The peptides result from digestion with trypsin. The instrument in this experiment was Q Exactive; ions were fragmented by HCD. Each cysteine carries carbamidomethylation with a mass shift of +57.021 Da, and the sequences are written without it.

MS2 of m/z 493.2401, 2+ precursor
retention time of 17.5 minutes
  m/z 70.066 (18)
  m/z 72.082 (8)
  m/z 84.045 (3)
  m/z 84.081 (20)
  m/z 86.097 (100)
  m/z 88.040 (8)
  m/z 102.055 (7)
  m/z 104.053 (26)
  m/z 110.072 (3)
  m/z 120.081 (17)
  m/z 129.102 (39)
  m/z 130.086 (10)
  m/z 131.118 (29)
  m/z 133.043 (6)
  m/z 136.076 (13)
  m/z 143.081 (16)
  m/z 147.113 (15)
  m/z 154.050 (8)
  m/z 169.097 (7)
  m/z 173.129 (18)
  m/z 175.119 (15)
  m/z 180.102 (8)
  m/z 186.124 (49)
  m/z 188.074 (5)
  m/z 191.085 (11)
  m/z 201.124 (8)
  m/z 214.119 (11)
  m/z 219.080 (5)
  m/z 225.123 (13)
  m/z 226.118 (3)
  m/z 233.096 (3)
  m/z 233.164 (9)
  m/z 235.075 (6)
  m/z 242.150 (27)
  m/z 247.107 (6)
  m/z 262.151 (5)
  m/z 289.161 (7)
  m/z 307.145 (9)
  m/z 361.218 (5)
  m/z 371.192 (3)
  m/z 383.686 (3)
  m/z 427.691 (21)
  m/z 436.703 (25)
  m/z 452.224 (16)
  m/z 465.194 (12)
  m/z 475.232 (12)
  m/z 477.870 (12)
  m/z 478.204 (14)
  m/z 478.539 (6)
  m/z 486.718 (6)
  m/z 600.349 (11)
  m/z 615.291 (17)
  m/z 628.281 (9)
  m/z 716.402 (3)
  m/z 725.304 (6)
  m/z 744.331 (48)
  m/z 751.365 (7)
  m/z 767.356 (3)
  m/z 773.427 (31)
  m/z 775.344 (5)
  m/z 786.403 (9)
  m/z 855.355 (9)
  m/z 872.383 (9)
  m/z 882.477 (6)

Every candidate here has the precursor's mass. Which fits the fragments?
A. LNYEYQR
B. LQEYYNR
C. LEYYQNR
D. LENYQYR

Option: B; peptide: LQEYYNR.

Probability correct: 0.99
Assignments: 84.045 = immonium E-H2O; 86.097 = immonium L/I; 102.055 = immonium E; 136.076 = immonium Y; 175.119 = y1; 225.123 = b2-NH3; 242.150 = b2; 289.161 = y2; 371.192 = b3; 427.691 = y6-H2O^2+; 436.703 = y6^2+; 452.224 = y3; 615.291 = y4; 744.331 = y5; 855.355 = y6-NH3; 872.383 = y6